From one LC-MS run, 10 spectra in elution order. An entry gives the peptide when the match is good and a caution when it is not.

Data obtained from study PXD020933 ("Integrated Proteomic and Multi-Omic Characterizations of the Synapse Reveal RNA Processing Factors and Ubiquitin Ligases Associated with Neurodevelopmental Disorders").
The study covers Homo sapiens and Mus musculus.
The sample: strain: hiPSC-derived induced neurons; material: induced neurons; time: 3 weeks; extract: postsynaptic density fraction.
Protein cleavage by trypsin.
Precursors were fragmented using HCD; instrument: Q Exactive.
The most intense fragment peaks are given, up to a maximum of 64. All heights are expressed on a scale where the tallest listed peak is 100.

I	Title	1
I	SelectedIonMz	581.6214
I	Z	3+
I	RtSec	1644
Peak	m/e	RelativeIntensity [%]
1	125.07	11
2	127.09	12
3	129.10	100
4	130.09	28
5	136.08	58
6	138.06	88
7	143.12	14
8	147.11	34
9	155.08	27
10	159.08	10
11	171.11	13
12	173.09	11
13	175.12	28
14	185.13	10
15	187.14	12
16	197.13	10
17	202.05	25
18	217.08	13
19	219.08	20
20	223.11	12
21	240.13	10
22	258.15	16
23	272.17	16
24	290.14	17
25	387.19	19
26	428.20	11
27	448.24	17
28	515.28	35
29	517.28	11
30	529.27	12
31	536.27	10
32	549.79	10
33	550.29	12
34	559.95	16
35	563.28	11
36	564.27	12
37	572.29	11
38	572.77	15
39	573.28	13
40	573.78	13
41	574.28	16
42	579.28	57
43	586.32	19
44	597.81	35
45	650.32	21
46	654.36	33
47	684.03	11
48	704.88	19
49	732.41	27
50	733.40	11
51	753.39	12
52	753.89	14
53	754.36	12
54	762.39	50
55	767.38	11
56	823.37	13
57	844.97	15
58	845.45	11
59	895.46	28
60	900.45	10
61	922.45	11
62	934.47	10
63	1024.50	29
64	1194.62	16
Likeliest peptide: AM[Oxidation]DTLGIEYGDKERK via the M+1 peak
Certainty: 99%
Modified residues: oxidation on M2
Source protein: Guanine nucleotide-binding protein G(o) subunit alpha (GNAO1, P09471)
Taxon: Homo sapiens
Residues whose order the peaks leave open: A1-M2, G6-I7, G10-R14
Identified fragments: 147.11 (y1); 732.41 (y6); 895.46 (y7); 448.24 (y7(2+)); 1024.50 (y8); 1194.62 (y10); 597.81 (y10(2+)); 654.36 (y11(2+)); 704.88 (y12(2+)); 762.39 (y13(2+)); 219.08 (b2); 129.10 (y1-H2O); 130.09 (y1-NH3); 753.39 (y13-H2O(2+)); 155.08 (b2-CH4SO); 559.95 (p-CH4SO(3+)); 387.19 (DTLG internal); 529.27 (DKER internal); 136.08 (Imm-Y); 753.89 (y13-H2O(2+)+i)

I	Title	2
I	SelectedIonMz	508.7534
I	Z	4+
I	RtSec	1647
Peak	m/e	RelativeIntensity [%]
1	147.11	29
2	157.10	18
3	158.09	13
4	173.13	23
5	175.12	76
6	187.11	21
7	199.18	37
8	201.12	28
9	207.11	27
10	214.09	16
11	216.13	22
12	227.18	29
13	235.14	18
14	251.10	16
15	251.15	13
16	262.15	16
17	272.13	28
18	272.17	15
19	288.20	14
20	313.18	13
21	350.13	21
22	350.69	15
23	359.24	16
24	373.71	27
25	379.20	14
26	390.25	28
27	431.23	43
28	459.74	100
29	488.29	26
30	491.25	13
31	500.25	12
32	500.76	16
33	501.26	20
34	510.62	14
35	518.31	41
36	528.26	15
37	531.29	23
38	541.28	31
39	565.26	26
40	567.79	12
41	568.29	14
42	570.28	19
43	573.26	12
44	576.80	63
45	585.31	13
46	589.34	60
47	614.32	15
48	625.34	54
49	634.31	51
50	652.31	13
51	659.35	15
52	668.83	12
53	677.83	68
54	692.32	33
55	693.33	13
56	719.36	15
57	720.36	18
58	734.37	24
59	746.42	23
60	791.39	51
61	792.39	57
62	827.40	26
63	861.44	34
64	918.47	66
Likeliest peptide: SKYADLSDAANRN[Deamidated]HEALR
Certainty: 65%
Close rivals: SKYADLSDAAN[Deamidated]RNHEALR [30%]
Identified fragments (first sequence): 175.12 (y1); 288.20 (y2); 359.24 (y3); 488.29 (y4); 625.34 (y5); 313.18 (y5(2+)); 541.28 (y9(2+)); 576.80 (y10(2+)); 634.31 (y11(2+)); 677.83 (y12(2+)); 734.37 (y13(2+)); 528.26 (y14(3+)); 827.40 (y15(2+)); 216.13 (b2); 379.20 (b3); 565.26 (b5); 158.09 (y1-NH3); 567.79 (y10-H2O(2+)); 668.83 (y12-H2O(2+)); 350.13 (YAD internal); 568.29 (y10-H2O(2+)+i)

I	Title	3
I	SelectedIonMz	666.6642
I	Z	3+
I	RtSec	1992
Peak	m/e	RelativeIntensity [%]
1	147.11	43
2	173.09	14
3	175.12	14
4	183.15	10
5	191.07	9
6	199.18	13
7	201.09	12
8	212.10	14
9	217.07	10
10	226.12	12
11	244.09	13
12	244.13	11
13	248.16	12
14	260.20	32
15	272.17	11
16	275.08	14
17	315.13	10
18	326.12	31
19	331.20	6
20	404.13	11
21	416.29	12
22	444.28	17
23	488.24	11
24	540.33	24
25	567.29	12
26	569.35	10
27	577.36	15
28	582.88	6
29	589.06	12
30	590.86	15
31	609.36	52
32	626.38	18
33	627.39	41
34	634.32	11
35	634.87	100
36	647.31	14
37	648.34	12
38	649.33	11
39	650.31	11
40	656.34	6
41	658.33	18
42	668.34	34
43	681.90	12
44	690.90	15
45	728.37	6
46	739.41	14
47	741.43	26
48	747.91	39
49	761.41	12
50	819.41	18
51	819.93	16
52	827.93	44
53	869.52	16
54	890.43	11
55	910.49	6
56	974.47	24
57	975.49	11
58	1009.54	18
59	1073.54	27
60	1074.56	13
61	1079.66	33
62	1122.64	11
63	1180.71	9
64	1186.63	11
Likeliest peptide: C[Pyro-carbamidomethyl]TVC[Carbamidomethyl]NEATPIKNPPTGKK
Certainty: 70%
Close rivals: other [30%]
Identified fragments: 147.11 (y1); 627.39 (y6); 741.43 (y7); 869.52 (y8); 1079.66 (y10); 540.33 (y10(2+)); 1180.71 (y11); 590.86 (y11(2+)); 626.38 (y12(2+)); 690.90 (y13(2+)); 747.91 (y14(2+)); 827.93 (y15(2+)); 681.90 (y13-H2O(2+)); 739.41 (y14-NH3(2+)); 819.41 (y15-NH3(2+)); 326.12 (b3-H2O); 217.07 (a2); 315.13 (NEA internal); 404.13 (C[Carbamidomethyl]NE internal)

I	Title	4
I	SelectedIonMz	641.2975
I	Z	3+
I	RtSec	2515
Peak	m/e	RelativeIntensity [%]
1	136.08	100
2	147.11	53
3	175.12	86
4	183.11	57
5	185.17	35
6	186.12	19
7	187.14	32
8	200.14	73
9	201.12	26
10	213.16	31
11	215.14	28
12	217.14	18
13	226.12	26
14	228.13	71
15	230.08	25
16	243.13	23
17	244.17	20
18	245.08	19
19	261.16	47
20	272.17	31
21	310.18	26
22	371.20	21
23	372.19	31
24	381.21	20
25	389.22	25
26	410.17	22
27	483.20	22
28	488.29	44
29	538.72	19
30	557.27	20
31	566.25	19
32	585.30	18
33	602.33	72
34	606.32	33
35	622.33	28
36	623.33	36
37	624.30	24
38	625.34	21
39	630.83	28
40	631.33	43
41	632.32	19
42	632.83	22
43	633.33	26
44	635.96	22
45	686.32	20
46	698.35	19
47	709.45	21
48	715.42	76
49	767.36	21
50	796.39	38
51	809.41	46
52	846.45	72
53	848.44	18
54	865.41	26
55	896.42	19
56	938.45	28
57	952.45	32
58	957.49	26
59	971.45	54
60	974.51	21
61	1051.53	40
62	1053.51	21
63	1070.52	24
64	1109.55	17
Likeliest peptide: M[Oxidation]SMKEVD[Dehydrated]EQMLNVQNK
Certainty: 40%
Close rivals: MSM[Oxidation]KE[Dehydrated]VDEQMLNVQNK [15%]; M[Oxidation]S[Dehydrated]MKEVDEQMLNVQNK [15%]; M[Oxidation]SMKE[Dehydrated]VDEQMLNVQNK [15%]; other [15%]
Identified fragments (first sequence): 147.11 (y1); 261.16 (y2); 389.22 (y3); 488.29 (y4); 602.33 (y5); 715.42 (y6); 846.45 (y7); 974.51 (y8); 410.17 (b7(2+)); 538.72 (b9(2+)); 372.19 (y3-NH3); 585.30 (y5-NH3); 957.49 (y8-NH3)

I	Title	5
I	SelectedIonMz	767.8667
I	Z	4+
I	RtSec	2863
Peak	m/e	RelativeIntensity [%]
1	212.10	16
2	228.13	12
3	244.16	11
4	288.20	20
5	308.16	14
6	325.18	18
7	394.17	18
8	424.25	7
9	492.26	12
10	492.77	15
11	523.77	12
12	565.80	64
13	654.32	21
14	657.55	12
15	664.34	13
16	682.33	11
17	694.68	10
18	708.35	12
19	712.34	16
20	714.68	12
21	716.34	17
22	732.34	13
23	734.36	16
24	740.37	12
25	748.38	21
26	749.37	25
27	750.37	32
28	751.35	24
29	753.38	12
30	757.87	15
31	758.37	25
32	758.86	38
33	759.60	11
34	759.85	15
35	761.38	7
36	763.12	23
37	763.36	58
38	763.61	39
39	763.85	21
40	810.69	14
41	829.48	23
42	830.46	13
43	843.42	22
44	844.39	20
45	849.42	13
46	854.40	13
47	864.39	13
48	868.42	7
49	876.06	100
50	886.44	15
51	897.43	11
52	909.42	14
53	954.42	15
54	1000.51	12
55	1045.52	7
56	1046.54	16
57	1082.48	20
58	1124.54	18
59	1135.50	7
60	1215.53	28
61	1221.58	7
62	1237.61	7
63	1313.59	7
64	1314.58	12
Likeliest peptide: QTIVPVC[Carbamidomethyl]SYEEREKPNC[Carbamidomethyl]LNLQDSC[Carbamidomethyl]K via the M+1 peak
Certainty: 60%
Close rivals: other [40%]
Identified fragments: 394.17 (y3); 864.39 (y7); 1215.53 (y19(2+)); 810.69 (y19(3+)); 1313.59 (y21(2+)); 876.06 (y21(3+)); 732.34 (y6-H2O); 212.10 (b2-H2O); 325.18 (b3-H2O); 424.25 (b4-H2O); 763.36 (p-NH3(4+)); 712.34 (PNC[Carbamidomethyl]LNL internal); 763.61 (p-NH3(4+)+i); 763.85 (p-NH3(4+)+2i)

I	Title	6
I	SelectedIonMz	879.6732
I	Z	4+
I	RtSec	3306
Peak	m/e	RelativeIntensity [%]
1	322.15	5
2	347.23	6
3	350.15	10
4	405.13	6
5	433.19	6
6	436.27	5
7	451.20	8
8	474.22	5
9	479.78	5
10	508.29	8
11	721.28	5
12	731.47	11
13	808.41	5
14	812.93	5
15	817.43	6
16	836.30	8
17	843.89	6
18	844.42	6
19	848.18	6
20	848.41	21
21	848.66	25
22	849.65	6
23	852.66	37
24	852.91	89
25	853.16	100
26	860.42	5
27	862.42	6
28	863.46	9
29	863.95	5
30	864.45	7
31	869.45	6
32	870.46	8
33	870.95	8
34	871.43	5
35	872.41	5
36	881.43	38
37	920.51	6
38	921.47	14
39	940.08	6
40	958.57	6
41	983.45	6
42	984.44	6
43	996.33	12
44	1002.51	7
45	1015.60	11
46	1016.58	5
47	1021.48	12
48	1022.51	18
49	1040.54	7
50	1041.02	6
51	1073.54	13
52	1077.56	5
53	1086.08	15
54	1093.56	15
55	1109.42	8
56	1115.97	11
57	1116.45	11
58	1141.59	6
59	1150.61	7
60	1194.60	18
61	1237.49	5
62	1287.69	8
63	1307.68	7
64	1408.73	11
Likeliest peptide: ASPGHTPGC[Carbamidomethyl]VTFVLN[Deamidated]DHSMAFTGDALLIRGC[Carbamidomethyl]GR
Certainty: 20%
Close rivals: ASPGHTPGC[Carbamidomethyl]VTFVLNDHSMAFTGDALLIRGC[Carbamidomethyl]GR via the M+1 peak [10%]; M[Oxidation]TPQGPSMGPPGYGGNPSVRPGLAQSGMDQSRKR via the M+1 peak [10%]; other [60%]
Identified fragments (first sequence): 1015.60 (y9); 508.29 (y9(2+)); 433.19 (b9(2+))

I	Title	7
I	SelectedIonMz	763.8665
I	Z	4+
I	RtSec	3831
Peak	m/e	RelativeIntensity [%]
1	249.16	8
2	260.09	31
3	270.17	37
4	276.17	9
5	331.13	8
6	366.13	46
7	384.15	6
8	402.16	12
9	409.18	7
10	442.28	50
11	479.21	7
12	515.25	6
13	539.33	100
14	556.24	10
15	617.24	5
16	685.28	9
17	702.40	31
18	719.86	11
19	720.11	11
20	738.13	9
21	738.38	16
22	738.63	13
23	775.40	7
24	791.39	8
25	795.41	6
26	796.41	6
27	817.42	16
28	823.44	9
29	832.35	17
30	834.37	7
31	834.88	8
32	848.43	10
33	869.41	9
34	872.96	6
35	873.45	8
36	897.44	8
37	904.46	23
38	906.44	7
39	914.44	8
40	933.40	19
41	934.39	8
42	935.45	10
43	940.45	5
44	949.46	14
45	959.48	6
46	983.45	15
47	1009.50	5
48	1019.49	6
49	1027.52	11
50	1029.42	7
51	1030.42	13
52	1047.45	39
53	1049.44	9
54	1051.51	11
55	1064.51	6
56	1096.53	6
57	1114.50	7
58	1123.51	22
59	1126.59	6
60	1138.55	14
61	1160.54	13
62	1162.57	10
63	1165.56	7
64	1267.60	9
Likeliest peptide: SGDAAIVEM[Oxidation]VPGKPMC[Carbamidomethyl]VE[Methyl]SFSQYPPLGR
Certainty: 10%
Close rivals: SGDAAIVE[Methyl]MVPGKPM[Oxidation]C[Carbamidomethyl]VESFSQYPPLGR [10%]; SGDAAIVEMVPGKPM[Oxidation]C[Carbamidomethyl]VE[Methyl]SFSQYPPLGR [10%]; other [70%]
Identified fragments (first sequence): 442.28 (y4); 539.33 (y5); 270.17 (y5(2+)); 702.40 (y6); 260.09 (b3); 331.13 (b4); 402.16 (b5); 515.25 (b6); 384.15 (b5-H2O)

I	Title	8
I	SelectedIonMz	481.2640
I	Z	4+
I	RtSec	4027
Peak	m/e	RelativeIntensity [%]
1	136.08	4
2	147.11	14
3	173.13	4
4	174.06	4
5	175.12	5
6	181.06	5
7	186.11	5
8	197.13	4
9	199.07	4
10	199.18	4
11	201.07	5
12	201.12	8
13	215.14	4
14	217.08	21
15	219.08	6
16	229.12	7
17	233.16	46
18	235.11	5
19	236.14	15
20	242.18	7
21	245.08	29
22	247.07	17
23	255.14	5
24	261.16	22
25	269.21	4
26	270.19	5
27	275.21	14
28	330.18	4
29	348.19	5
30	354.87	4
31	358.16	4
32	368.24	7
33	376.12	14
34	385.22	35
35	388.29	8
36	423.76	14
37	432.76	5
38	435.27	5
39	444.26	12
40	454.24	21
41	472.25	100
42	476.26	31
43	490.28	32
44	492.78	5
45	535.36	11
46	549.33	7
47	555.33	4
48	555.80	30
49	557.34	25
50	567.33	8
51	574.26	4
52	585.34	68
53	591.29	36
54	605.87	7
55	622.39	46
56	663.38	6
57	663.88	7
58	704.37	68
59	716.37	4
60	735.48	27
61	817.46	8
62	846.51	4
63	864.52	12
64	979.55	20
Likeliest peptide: DEMVPRLVKLFDFPGR via the M+3 peak
Certainty: 85%
Close rivals: other [15%]
Modified residues: none
Residues whose order the peaks leave open: D1-E2, V4-V8, K9-F11, F13-G15
Identified fragments: 175.12 (y1); 476.26 (y4); 591.29 (y5); 490.28 (y8(2+)); 245.08 (b2); 376.12 (b3); 217.08 (a2)

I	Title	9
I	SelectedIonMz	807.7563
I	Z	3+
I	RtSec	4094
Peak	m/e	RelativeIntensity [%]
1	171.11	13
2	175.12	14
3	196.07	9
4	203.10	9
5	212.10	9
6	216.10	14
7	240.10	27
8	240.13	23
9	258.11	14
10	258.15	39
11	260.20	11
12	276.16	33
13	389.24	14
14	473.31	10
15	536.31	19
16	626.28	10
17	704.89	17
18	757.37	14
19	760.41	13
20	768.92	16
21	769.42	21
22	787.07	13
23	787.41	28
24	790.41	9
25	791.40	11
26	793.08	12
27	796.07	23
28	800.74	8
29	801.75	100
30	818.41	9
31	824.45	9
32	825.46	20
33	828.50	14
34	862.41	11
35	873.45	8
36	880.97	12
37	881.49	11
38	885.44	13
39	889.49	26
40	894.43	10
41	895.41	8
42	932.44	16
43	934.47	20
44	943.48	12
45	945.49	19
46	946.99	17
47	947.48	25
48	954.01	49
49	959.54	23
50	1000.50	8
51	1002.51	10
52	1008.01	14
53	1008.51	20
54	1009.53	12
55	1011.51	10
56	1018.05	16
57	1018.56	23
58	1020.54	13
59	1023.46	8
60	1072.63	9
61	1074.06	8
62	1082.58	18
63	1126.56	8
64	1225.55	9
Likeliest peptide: [Acetyl]-TNEKEQLQGLNDRFAVFIEK
Certainty: 85%
Close rivals: other [15%]
Modified residues: acetylation on the N-terminus
Precursor mass error: +5.6 ppm
Residues whose order the peaks leave open: T1-N2, G9-V16, E19-K20
Identified fragments: 276.16 (y2); 389.24 (y3); 536.31 (y4); 704.89 (y12(2+)); 768.92 (y13(2+)); 825.46 (y14(2+)); 889.49 (y15(2+)); 954.01 (y16(2+)); 1018.05 (y17(2+)); 1082.58 (y18(2+)); 258.11 (b2); 885.44 (b7); 943.48 (b16(2+)); 258.15 (y2-H2O); 760.41 (y13-NH3(2+)); 880.97 (y15-NH3(2+)); 945.49 (y16-NH3(2+)); 1074.06 (y18-NH3(2+)); 240.10 (b2-H2O); 626.28 (b5-H2O); 934.47 (b16-H2O(2+)); 1008.01 (b17-H2O(2+)); 1008.51 (b17-NH3(2+)); 801.75 (p-H2O(3+)); 171.11 (GL internal); 769.42 (y13(2+)+i); 1018.56 (y17(2+)+i)

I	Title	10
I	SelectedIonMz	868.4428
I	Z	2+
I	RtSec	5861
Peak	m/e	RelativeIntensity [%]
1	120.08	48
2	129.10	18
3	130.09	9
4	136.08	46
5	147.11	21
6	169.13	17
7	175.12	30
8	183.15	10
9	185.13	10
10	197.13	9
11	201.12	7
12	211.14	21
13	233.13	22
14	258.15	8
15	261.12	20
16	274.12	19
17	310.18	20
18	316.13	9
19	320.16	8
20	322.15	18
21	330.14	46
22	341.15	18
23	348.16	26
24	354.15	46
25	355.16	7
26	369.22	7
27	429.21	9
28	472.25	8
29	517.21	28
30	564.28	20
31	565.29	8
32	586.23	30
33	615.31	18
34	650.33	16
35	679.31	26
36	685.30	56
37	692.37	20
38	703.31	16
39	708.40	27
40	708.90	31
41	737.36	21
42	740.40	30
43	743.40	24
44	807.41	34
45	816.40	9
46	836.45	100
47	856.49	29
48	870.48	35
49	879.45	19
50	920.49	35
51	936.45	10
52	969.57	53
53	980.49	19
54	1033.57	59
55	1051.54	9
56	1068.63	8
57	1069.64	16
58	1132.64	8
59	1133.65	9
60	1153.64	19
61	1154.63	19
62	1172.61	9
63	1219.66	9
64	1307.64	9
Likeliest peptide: C[Pyro-carbamidomethyl]IPYSVLLKDLEM[Oxidation]R
Certainty: 75%
Close rivals: other [25%]
Identified fragments: 175.12 (y1); 322.15 (y2); 564.28 (y4); 679.31 (y5); 807.41 (y6); 920.49 (y7); 1033.57 (y8); 1132.64 (y9); 1219.66 (y10); 740.40 (y12(2+)); 354.15 (b3); 517.21 (b4); 703.31 (b6); 816.40 (b7); 1172.61 (b10); 258.15 (y2-CH4SO); 615.31 (y5-CH4SO); 743.40 (y6-CH4SO); 856.49 (y7-CH4SO); 708.40 (y12-CH4SO(2+)); 685.30 (b6-H2O); 836.45 (p-CH4SO(2+)); 330.14 (PYS-H2O internal); 348.16 (PYS internal); 136.08 (Imm-Y); 708.90 (y12-CH4SO(2+)+i); 1133.65 (y9+i)